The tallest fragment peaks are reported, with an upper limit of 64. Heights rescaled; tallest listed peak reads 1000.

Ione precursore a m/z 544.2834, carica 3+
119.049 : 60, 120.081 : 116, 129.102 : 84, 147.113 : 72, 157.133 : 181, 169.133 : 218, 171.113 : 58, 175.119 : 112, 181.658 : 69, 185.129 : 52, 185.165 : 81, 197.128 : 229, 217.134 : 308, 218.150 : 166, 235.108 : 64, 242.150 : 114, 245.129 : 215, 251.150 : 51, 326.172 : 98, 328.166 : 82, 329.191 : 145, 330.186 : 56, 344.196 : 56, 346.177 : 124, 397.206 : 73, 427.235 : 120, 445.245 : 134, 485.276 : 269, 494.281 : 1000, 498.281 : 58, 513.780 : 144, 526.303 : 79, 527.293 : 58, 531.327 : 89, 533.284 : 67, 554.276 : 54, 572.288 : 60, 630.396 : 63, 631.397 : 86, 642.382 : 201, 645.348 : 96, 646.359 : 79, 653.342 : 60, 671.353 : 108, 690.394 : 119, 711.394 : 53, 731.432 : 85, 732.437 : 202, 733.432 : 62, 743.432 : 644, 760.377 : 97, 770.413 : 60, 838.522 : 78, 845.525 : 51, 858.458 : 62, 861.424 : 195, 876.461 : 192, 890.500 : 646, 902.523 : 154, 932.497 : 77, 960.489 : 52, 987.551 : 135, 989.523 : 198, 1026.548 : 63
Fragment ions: y1+ at 175.119 | y4+ at 498.281 | y5+ at 645.348 | y6+ at 760.377 | y7+ at 861.424 | y8+ at 960.489 | b2+ at 251.150 | b5+ at 572.288 | b6+ at 671.353 | b7+ at 770.413 | b5-H2O+ at 554.276 | b6-H2O+ at 653.342 | b8-H2O++ at 427.235 | imm. F at 120.081
Interpretation: HLYGTVVTDFSHVR
Certainty: 0.90
Formula: C74H111N21O21; Monoisotopic mass: 1629.8263 Da; Error: +1.2 ppm; Intensity explained: 14%; Backbone bonds with an ion: 8 of 13; Taxon: Mycobacterium tuberculosis; Measured neutral mass: 1629.828 Da
Looks chimeric with: VPFTVPVEAK [z=2] - y1+ at 147.113 | b2+ at 197.128 | y2+ at 218.150 | b3+ at 344.196 | b4+ at 445.245 | y6+ at 642.382 | y7+ at 743.432 | y8+ at 890.500 | y9+ at 987.551

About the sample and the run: Source species: Mycobacterium tuberculosis H37Rv. The protease used was trypsin. MS/MS acquired on Orbitrap Eclipse.